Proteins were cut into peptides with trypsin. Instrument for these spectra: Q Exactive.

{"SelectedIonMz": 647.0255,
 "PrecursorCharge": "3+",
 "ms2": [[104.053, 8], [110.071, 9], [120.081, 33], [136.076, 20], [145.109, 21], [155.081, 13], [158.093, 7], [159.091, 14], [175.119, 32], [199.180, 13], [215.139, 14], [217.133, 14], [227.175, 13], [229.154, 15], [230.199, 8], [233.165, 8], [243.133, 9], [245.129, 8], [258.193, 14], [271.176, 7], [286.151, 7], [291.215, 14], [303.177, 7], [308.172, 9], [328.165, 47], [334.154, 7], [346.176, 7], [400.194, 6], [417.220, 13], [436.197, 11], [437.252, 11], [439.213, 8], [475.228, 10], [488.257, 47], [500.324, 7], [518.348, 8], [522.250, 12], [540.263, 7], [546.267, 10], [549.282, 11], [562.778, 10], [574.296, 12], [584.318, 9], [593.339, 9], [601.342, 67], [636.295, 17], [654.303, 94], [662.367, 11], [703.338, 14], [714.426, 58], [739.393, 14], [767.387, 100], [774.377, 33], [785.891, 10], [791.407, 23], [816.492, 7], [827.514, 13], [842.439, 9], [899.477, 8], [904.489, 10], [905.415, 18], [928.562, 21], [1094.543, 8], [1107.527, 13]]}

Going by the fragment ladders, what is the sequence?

The precursor m/z of 647.0255 at charge 3+ translates to a neutral mass of 1938.055 Da.

y ions, from the C-terminus, starting at water plus a proton (19.018):
y1 175.119: +156.101 = R
y2 303.177: +128.058 = Q
y3 417.220: +114.043 = N
y4 488.257: +71.037 = A
y5 601.342: +113.085 = L/I
y6 714.426: +113.084 = L/I
y7 827.514: +113.088 = L/I
y8 928.562: +101.048 = T
Beyond the last y ion, up to the whole peptide (MH+): 1010.50 = residues not identified by this step

Series: b; read from: N-terminus; start: a proton (1.007):
b1 308.172: +307.165 = Y with the terminal +144.10
b2 439.213: +131.041 = M
b3 540.263: +101.050 = T
b4 654.303: +114.040 = N
b5 767.387: +113.084 = L/I

Between the cleavages of b 767.387 and y 928.562, by the precursor mass: 244.12 = a mass that would fit F + P, or L/I + M

These singly charged ions give only part of the sequence: (+144.10)-YMTNL[244.12 Da]TLLLANQR. Mass does not tell L from I, so L stands for either.

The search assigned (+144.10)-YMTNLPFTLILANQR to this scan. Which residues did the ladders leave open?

244.12 Da is PF, whose residues add up to 244.121.
Whole peptide: calculated 1938.052 Da, measured 1938.055.

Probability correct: 0.99
Assigned peaks: 175.12 -> y1+ +R; 303.18 -> y2+ +Q; 417.22 -> y3+ +N; 488.26 -> y4+ +A; 601.34 -> y5+ +L; 714.43 -> y6+ +I; 827.51 -> y7+ +L; 928.56 -> y8+ +T; 308.17 -> b1+ +(+144.10)-Y; 439.21 -> b2+ +M; 540.26 -> b3+ +T; 654.30 -> b4+ +N; 767.39 -> b5+ +L; 158.09 -> y1-NH3+; 286.15 -> y2-NH3+; 400.19 -> y3-NH3+; 584.32 -> y5-NH3+; 522.25 -> b3-H2O+; 636.30 -> b4-H2O+; 1094.54 -> b8-H2O+; 739.39 -> a5+; 199.18 -> internal-LI-CO; 215.14 -> internal-TL; 217.13 -> internal-PF-CO; 227.18 -> internal-LI; 245.13 -> internal-PF; 328.17 -> internal-PFT-H2O; 346.18 -> internal-PFT; 104.05 -> immonium M; 120.08 -> immonium F; 136.08 -> immonium Y; 145.11 -> intact tag